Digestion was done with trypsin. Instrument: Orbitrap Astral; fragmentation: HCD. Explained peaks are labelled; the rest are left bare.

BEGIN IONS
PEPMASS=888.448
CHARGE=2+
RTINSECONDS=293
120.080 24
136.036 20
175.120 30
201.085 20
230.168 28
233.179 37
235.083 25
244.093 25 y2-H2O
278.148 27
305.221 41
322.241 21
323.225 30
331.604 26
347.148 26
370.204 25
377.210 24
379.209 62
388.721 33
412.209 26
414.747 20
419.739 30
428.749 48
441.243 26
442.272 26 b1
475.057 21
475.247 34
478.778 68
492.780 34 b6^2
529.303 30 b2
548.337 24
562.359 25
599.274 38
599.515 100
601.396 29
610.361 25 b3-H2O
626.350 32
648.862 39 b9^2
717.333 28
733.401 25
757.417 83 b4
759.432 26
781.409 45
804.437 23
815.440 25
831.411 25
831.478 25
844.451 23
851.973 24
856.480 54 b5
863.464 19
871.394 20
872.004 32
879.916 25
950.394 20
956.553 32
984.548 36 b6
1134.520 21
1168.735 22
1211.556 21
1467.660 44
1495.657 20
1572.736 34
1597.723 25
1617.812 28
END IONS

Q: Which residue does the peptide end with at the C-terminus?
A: The residue is asparagine (N).

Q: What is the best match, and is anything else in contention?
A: (tmtpro)-HSVEVQVNVMSEN [99%]

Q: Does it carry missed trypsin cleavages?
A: Zero.

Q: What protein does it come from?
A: Cytosolic acyl coenzyme A thioester hydrolase (ACOT7, O00154), residues 134 to 146.

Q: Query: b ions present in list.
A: b1, b2, b4, b5, b6 and b9.

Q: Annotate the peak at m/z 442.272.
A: You are looking at b1 at m/z 442.272, which corresponds to the first residue (H), charge 1+.